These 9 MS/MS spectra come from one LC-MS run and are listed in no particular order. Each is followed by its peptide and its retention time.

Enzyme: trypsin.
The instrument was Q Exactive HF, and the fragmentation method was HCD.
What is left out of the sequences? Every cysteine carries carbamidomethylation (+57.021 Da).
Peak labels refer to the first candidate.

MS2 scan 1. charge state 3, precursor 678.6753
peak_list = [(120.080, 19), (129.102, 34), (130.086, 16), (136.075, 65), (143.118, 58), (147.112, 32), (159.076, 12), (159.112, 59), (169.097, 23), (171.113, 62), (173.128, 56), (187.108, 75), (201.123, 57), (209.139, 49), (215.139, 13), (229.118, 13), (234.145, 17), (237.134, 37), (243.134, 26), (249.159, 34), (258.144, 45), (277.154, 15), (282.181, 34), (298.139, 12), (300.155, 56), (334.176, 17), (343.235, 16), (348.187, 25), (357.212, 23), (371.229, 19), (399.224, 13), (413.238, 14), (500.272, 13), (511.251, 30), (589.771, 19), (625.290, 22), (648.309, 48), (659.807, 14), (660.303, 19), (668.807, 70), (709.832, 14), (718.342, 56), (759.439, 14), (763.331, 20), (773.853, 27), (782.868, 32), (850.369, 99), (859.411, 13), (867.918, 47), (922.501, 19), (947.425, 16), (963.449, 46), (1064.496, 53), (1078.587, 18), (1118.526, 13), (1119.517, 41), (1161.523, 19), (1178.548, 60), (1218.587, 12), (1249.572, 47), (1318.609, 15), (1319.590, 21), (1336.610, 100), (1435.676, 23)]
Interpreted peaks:
147.112  y1
234.145  y2
348.187  y3
511.251  y4
648.309  y5
763.331  y6
850.369  y7
963.449  y8
1064.496  y9
1178.548  y10
589.771  y10 2+
1249.572  y11
625.290  y11 2+
1336.610  y12
668.807  y12 2+
1435.676  y13
718.342  y13 2+
782.868  y14 2+
867.918  y16 2+
187.108  b2
357.212  b4
129.102  y1-H2O
130.086  y1-NH3
1161.523  y10-NH3
1318.609  y12-H2O
1319.590  y12-NH3
659.807  y12-H2O 2+
660.303  y12-NH3 2+
709.832  y13-NH3 2+
773.853  y14-H2O 2+
859.411  y16-NH3 2+
169.097  b2-H2O
282.181  b3-H2O
159.112  a2
143.118  int LG-CO
159.076  int SA
171.113  int LG
173.128  int SL-CO
201.123  int SL
215.139  int TL
229.118  int EV
243.134  int LE
258.144  int SLG
300.155  int GLE
371.229  int SLGL
399.224  int GLEV
413.238  int LGLE
136.075  Imm-Y
Leading candidate: VSLGLEVSANTLSDHYNSK
How sure: 99%
Retention time: 36.1 min

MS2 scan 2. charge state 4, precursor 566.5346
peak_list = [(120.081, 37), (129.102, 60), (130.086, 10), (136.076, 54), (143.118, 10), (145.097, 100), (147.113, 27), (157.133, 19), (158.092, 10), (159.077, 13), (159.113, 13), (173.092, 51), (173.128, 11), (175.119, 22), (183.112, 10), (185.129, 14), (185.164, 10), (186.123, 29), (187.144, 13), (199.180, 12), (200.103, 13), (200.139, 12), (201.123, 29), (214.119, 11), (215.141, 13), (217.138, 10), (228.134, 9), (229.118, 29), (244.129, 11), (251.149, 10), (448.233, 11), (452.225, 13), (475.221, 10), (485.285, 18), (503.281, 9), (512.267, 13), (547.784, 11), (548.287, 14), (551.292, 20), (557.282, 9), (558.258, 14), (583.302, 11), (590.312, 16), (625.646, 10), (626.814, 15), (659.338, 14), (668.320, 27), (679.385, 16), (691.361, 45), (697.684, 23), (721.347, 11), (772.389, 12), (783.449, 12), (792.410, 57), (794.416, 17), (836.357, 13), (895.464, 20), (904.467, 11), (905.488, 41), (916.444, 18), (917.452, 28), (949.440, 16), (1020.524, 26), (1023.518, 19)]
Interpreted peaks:
175.119  y1
452.225  y3
551.292  y4
679.385  y5
794.416  y6
895.464  y7
448.233  y7 2+
1023.518  y9
512.267  y9 2+
547.784  y10 2+
583.302  y11 2+
626.814  y12 2+
697.684  y19 3+
173.092  b2
244.129  b3
158.092  y1-NH3
145.097  a2
200.103  int AAG
120.081  Imm-F
136.076  Imm-Y
548.287  y10 2+ isotope
Leading candidate: TAAQQNHFISAAGATDKVNYR
How sure: 99%
Retention time: 26.7 min

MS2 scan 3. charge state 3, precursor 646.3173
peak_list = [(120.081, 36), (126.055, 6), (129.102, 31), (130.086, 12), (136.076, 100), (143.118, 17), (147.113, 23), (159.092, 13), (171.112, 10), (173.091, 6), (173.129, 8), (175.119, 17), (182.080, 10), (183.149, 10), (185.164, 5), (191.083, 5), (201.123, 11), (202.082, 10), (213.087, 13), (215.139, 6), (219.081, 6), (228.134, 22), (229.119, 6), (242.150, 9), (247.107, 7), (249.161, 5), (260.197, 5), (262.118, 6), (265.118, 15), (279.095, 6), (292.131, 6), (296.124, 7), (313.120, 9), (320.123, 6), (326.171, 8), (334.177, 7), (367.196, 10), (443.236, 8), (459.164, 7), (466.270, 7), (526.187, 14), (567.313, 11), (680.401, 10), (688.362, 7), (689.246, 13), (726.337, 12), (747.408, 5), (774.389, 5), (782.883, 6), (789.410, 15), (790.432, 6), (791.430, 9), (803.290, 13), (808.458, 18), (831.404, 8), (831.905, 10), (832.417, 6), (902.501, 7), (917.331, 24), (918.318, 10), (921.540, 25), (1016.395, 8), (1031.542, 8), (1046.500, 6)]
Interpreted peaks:
147.113  y1
367.196  y3
466.270  y4
567.313  y5
680.401  y6
808.458  y7
921.540  y8
526.187  b5
689.246  b6
803.290  b7
917.331  b8
459.164  b8 2+
1016.395  b9
129.102  y1-H2O
130.086  y1-NH3
790.432  y7-H2O
791.430  y7-NH3
173.129  int TV-CO
201.123  int TV
215.139  int IT
242.150  int IQ
136.076  Imm-Y
Leading candidate: HSDEGYNNVIQITVGYK
How sure: 99%
Retention time: 36.6 min

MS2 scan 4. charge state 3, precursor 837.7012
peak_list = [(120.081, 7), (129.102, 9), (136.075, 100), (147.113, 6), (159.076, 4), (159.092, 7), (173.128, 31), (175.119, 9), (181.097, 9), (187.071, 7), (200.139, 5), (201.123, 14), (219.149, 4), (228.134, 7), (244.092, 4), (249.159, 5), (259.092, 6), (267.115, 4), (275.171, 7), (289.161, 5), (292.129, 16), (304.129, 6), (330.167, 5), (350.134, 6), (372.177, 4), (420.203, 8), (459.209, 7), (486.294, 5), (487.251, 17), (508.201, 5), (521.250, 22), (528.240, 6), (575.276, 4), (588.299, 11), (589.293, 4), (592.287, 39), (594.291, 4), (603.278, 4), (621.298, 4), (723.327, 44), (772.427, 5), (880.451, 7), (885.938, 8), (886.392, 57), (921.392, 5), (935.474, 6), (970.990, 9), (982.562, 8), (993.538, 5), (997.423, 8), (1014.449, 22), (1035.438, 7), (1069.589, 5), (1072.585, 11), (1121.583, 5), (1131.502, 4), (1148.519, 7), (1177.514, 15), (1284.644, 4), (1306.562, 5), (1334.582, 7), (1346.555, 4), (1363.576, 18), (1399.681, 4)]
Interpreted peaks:
175.119  y1
289.161  y2
420.203  y3
521.250  y4
592.287  y5
723.327  y6
886.392  y7
1014.449  y8
1177.514  y9
1306.562  y10
1363.576  y11
159.076  b2
508.201  b5
921.392  b9
1035.438  b10
1148.519  b11
1334.582  b13
997.423  y8-NH3
1346.555  y11-NH3
304.129  b3-H2O
603.278  b6-H2O
1131.502  b11-NH3
187.071  int GE
200.139  int NI-CO
228.134  int NI
244.092  int NE
292.129  int YQ
350.134  int YGE
136.075  Imm-Y
Leading candidate: ASYGELGNENIGEYQYMATMNR
How sure: 99%
Retention time: 39.3 min

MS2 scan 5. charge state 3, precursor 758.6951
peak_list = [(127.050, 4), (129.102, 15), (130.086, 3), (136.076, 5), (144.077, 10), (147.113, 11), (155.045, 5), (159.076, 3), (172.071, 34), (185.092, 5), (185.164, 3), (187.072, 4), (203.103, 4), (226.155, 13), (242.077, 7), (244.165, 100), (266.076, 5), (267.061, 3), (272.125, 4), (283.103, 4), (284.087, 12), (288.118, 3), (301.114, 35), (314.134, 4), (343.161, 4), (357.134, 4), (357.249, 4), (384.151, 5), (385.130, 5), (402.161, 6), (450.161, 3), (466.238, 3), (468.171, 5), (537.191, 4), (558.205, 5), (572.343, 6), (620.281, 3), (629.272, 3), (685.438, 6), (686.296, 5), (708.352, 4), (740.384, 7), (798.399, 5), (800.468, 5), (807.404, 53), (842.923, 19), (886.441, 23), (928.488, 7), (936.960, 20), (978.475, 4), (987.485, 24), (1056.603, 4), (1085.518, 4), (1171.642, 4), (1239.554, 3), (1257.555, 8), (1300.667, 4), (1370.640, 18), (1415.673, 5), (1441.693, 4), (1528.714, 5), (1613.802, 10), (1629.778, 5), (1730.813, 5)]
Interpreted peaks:
147.113  y1
244.165  y2
357.249  y3
572.343  y6
1056.603  y10
1300.667  y12
708.352  y13 2+
1613.802  y15
807.404  y15 2+
842.923  y16 2+
886.441  y17 2+
936.960  y18 2+
987.485  y19 2+
172.071  b2
301.114  b3
402.161  b4
129.102  y1-H2O
130.086  y1-NH3
226.155  y2-H2O
798.399  y15-H2O 2+
978.475  y19-H2O 2+
155.045  b2-NH3
283.103  b3-H2O
284.087  b3-NH3
384.151  b4-H2O
144.077  a2
159.076  int SA
185.092  int TT-H2O
187.072  int GE
203.103  int TT
288.118  int GET
314.134  int PTD
558.205  int PTDED
686.296  int PTDEDK
Leading candidate: NGETTSAPTDEDKQDLGSAIPK
How sure: 99%
Retention time: 26.9 min

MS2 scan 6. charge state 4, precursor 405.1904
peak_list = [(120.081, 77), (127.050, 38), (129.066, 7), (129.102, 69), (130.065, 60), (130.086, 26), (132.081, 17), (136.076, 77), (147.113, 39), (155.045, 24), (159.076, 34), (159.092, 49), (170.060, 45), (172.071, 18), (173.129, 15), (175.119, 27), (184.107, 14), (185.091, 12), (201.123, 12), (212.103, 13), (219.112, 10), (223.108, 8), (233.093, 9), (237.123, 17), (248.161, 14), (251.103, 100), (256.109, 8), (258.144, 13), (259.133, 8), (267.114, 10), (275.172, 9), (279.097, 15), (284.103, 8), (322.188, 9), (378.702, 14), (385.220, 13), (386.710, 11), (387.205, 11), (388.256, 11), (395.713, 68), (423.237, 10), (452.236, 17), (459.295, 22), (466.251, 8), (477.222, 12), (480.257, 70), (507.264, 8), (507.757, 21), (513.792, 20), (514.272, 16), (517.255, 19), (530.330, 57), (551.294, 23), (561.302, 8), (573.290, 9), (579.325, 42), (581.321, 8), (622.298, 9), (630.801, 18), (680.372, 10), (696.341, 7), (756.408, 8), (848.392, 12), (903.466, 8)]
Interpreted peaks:
147.113  y1
248.161  y2
385.220  y3
756.408  y6
378.702  y6 2+
903.466  y7
452.236  y7 2+
573.290  y9 2+
630.801  y10 2+
172.071  b2
129.102  y1-H2O
130.086  y1-NH3
184.107  y3-H2O 2+
507.264  y8-H2O 2+
507.757  y8-NH3 2+
622.298  y10-NH3 2+
155.045  b2-NH3
120.081  Imm-F
159.092  Imm-W
Leading candidate: GNWDNQFNKEHTK
How sure: 99%
Retention time: 17.8 min

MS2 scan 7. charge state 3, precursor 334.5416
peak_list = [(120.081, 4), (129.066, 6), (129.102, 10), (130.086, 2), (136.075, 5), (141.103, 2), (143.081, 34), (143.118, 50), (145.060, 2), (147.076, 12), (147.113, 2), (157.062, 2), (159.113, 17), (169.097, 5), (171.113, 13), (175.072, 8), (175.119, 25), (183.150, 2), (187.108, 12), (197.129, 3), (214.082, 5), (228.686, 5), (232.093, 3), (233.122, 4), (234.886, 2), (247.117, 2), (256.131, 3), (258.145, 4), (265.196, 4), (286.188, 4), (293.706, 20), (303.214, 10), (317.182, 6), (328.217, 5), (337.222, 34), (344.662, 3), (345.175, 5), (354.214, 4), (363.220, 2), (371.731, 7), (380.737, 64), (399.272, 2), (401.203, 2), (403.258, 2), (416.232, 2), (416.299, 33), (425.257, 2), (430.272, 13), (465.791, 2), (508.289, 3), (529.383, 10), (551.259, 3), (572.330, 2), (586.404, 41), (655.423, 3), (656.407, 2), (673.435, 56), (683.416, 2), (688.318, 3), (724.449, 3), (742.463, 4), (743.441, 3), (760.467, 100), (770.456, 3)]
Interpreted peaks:
175.119  y1
303.214  y2
416.299  y3
529.383  y4
265.196  y4 2+
586.404  y5
293.706  y5 2+
673.435  y6
337.222  y6 2+
760.467  y7
380.737  y7 2+
430.272  y8 2+
465.791  y9 2+
143.081  b2
286.188  y2-NH3
399.272  y3-NH3
655.423  y6-H2O
656.407  y6-NH3
328.217  y6-H2O 2+
742.463  y7-H2O
743.441  y7-NH3
371.731  y7-H2O 2+
143.118  int AV-CO
145.060  int SG
147.076  int SS-CO
157.062  int SS-H2O
159.113  int VS-CO
169.097  int VS-H2O
171.113  int AV
175.072  int SS
187.108  int VS
214.082  int SSG-H2O
232.093  int SSG
258.145  int AVS
345.175  int AVSS
Leading candidate: AAVSSGIIKR
How sure: 99%
Retention time: 16.7 min

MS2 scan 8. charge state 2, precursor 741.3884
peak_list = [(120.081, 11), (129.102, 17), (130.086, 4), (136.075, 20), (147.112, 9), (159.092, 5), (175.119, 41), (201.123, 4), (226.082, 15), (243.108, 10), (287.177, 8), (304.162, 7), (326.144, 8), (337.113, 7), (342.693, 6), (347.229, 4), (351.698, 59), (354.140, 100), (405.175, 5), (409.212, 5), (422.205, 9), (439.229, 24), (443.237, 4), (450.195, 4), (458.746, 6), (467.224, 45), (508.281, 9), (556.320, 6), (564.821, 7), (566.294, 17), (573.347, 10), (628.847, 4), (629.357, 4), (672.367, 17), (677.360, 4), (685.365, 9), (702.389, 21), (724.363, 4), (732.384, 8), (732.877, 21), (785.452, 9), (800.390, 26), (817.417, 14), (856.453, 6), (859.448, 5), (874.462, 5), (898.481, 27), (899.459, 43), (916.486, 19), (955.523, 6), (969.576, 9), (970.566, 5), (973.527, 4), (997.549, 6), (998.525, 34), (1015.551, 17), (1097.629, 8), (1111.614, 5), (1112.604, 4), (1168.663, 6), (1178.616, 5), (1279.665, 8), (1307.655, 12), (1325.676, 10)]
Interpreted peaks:
175.119  y1
304.162  y2
573.347  y4
702.389  y5
817.417  y6
409.212  y6 2+
916.486  y7
458.746  y7 2+
1015.551  y8
508.281  y8 2+
564.821  y9 2+
628.847  y10 2+
226.082  b2
354.140  b3
467.224  b4
566.294  b5
1178.616  b10
1307.655  b11
443.237  y3-NH3
556.320  y4-NH3
685.365  y5-NH3
800.390  y6-NH3
898.481  y7-H2O
899.459  y7-NH3
997.549  y8-H2O
998.525  y8-NH3
1111.614  y9-NH3
677.360  y11-NH3 2+
337.113  b3-NH3
450.195  b4-NH3
326.144  a3
439.229  a4
1279.665  a11
732.384  parent-H2O 2+
732.877  parent-NH3 2+
243.108  int NQ
Leading candidate: [Gln->pyro-Glu]-QNQIVVDEIRER
How sure: 99%
Retention time: 34.5 min

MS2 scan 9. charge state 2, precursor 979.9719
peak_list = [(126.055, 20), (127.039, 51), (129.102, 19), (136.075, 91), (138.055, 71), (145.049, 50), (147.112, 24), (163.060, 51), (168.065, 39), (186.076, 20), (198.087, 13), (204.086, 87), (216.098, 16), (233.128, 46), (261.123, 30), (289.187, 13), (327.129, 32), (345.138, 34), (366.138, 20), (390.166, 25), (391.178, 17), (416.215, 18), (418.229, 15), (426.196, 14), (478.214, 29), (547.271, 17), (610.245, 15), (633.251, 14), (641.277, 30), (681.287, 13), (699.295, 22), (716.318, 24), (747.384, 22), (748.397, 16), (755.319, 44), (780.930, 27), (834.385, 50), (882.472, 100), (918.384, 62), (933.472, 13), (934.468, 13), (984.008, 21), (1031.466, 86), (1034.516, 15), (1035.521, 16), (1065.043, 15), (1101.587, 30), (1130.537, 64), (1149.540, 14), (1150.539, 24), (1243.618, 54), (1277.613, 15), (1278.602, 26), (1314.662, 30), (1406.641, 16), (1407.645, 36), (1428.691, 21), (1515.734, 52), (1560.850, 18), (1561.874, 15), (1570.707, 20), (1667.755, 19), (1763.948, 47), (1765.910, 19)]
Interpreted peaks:
147.112  y1
391.178  y3
478.214  y4
641.277  y5
755.319  y6
918.384  y7
1031.466  y8
1130.537  y9
1243.618  y10
1314.662  y11
1428.691  y12
1515.734  y13
216.098  b3
345.138  b4
716.318  b8
129.102  y1-H2O
198.087  b3-H2O
327.129  b4-H2O
426.196  b5-H2O
699.295  b8-NH3
136.075  Imm-Y
Leading candidate: AGSEVSNALVLYNYSDEK
How sure: 99%
Retention time: 38.1 min